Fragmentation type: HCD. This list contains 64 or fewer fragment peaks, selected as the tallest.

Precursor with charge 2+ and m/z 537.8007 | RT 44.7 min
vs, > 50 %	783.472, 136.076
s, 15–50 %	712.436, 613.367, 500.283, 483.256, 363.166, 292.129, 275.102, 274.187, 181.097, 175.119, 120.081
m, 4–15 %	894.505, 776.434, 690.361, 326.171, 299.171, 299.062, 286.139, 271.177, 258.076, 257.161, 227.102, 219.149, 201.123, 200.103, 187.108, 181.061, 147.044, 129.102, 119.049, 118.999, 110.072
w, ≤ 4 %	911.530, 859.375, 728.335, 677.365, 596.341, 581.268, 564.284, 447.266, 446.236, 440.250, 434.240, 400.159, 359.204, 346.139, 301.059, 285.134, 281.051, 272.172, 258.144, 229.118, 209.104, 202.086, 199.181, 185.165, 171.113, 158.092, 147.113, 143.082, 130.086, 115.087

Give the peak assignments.
175.119 (y1) | 274.187 (y2) | 500.283 (y4) | 613.367 (y5) | 712.436 (y6) | 783.472 (y7) | 911.530 (y8) | 292.129 (b2) | 363.166 (b3) | 158.092 (y1-NH3) | 257.161 (y2-NH3) | 483.256 (y4-NH3) | 596.341 (y5-NH3) | 894.505 (y8-NH3) | 447.266 (y8-H2O++) | 275.102 (b2-NH3) | 346.139 (b3-NH3) | 171.113 (internal-AV) | 200.103 (internal-QA) | 201.123 (internal-EV-CO) | 227.102 (internal-PE) | 229.118 (internal-EV) | 299.171 (internal-QAV) | 326.171 (internal-PEV) | 136.076 (imm. Y)

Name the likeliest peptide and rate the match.
YQAVLPEVR
Match probability: 0.99

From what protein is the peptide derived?
Arylsulfatase G (ARSG, Q96EG1), residues 475 to 483.

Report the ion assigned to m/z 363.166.
That peak, m/z 363.166, is b3: the first 3 residues (YQA), charge 1+.

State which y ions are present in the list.
y1, y2, y4, y5, y6, y7 and y8.

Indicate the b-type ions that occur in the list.
b2 and b3.